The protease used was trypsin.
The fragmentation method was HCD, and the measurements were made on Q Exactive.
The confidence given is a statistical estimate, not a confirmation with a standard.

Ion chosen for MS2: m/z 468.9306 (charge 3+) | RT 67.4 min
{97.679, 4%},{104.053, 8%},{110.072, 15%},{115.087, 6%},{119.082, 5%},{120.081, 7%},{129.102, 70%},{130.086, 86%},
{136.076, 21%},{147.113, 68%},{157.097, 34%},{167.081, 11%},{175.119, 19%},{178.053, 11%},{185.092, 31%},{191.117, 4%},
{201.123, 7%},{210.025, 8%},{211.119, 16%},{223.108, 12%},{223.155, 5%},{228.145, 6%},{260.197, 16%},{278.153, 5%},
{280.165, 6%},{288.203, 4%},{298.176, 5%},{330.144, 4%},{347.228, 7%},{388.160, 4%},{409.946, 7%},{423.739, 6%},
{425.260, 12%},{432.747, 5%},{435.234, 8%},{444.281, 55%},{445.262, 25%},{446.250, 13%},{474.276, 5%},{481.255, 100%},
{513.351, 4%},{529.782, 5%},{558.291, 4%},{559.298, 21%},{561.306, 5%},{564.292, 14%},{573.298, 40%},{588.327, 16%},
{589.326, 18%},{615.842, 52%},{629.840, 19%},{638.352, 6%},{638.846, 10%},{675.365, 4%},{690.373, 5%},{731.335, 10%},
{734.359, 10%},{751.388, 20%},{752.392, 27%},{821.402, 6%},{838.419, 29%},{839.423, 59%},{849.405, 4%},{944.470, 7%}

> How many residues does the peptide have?
Its length is 12 residues.

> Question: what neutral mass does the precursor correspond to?
Take the m/z, subtract 1.00728, multiply what remains by 3, and you get 1403.770 Da.

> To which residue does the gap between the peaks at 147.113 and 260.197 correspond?
Observed 113.084, residue mass 113.084, matched to leucine or isoleucine (L/I).

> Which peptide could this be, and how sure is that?
ARAFIMRDPSLK
Conf.: high

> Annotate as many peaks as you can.
- y1, 147.113
- y2, 260.197
- y3, 347.228
- y4, 444.281
- y10²⁺, 589.326
- b2, 228.145
- b4, 446.250
- b6, 690.373
- b7²⁺, 423.739
- b8²⁺, 481.255
- b9²⁺, 529.782
- b10²⁺, 573.298
- b11²⁺, 629.840
- y1-H2O, 129.102
- y1-NH3, 130.086
- b2-NH3, 211.119
- b8-NH3, 944.470
- b10-H2O²⁺, 564.292
- internal-PS-CO, 157.097
- internal-PS-H2O, 167.081
- internal-PS, 185.092
- internal-SL, 201.123
- internal-PSL-H2O, 280.165
- internal-PSL, 298.176
- immonium M, 104.053
- immonium F, 120.081

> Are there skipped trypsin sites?
2, after R2 and R7.